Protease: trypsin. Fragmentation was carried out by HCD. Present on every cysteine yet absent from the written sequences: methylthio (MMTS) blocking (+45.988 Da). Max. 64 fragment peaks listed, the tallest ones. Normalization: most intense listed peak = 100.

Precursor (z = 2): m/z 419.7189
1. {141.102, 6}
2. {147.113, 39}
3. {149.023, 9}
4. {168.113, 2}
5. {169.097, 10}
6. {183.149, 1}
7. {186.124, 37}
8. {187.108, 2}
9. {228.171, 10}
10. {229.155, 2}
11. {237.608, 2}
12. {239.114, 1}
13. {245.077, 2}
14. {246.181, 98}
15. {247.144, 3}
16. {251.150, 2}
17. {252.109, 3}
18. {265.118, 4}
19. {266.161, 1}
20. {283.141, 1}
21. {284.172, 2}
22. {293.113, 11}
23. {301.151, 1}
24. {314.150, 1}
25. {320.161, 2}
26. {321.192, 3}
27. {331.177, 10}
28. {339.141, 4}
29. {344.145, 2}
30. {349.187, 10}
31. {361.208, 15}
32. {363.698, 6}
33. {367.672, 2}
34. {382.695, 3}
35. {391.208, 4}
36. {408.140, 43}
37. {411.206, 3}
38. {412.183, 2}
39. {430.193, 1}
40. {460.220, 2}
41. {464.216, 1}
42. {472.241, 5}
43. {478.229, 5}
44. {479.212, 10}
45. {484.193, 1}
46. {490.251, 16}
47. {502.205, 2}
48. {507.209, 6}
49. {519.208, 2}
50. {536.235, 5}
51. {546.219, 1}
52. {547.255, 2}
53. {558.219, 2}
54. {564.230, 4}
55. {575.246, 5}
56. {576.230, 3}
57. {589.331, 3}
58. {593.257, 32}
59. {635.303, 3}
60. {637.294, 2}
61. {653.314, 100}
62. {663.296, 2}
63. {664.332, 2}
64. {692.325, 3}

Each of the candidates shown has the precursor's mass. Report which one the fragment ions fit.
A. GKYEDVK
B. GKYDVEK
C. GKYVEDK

The answer is A. Per candidate, the matched b and y ions number 11 for A, 8 for B and 7 for C.

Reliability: 99%
Peak labels: 147.11 = y1; 168.11 = b2-18; 169.10 = b2-17; 186.12 = b2; 228.17 = y2-18; 229.16 = y2-17; 245.08 = internal ED; 246.18 = y2; 265.12 = internal YE-28; 293.11 = internal YE; 321.19 = a3; 331.18 = b3-18; 344.15 = internal EDV; 349.19 = b3; 361.21 = y3; 382.70 = y6-17^2; 391.21 = y6^2; 408.14 = internal YED; 411.21 = precursor-17^2; 460.22 = b4-18; 472.24 = y4-18; 478.23 = b4; 490.25 = y4; 507.21 = internal YEDV; 536.24 = internal KYED; 575.25 = b5-18; 576.23 = b5-17; 593.26 = b5; 635.30 = y5-18; 653.31 = y5; 664.33 = a6; 692.33 = b6